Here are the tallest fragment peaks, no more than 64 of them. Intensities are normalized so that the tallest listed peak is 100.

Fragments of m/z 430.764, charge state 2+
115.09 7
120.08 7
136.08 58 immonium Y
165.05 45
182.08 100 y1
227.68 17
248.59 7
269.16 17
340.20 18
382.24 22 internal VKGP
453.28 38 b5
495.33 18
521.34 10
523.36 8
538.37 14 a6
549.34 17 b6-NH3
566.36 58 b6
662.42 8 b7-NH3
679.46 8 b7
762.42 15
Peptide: AVKGPLLY
Confidence: about even
Observed mass: 859.513 Da

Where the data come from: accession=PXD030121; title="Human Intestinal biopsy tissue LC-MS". The sample analysed here came from Homo sapiens. Experimental condition: material: colon biopsy tissue; clinical group: severe ulcerative colitis; treatment: none (no infliximab history). Digestion: trypsin. These are HCD spectra acquired on Orbitrap Exploris 480.